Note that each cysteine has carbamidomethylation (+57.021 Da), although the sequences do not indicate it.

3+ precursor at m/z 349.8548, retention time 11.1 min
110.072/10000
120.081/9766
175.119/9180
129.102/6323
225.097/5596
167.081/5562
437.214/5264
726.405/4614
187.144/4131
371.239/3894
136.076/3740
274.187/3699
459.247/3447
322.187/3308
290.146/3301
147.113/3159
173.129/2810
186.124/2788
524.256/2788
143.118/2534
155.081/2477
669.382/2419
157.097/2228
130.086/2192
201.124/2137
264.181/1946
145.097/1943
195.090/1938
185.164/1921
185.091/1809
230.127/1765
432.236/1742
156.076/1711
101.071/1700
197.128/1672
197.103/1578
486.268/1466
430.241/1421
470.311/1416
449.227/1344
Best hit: PSHGPIHFR, 0.99
Error: +1.5 ppm
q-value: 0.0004
Neutral mass: 1046.543 Da
Order taken from the database: P1-S2, P5-I6
Assignments: 175.119 [y1], 322.187 [y2], 459.247 [y3], 230.127 [y3^2+], 669.382 [y5], 726.405 [y6], 432.236 [y7^2+], 185.091 [b2], 167.081 [b2-H2O], 157.097 [a2], 155.081 [GP internal], 195.090 [HG internal], 197.103 [SH-CO internal], 225.097 [SH internal], 110.072 [Imm-H], 120.081 [Imm-F]

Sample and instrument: This one is from Arabidopsis thaliana. Anthers at flower stages 12-15 were collected; proteins were immunoprecipitated via the FLAG or GFP tag and analysed by LC-MS/MS on an LTQ instrument. Conditions of this sample: material: anthers; time: flower stage 12-15; genotype: QQS overexpression (35S:QQS-GFP); extract: anti-GFP immunoprecipitation. Protease for the digest: trypsin. The instrument was LTQ, and the fragmentation method was HCD.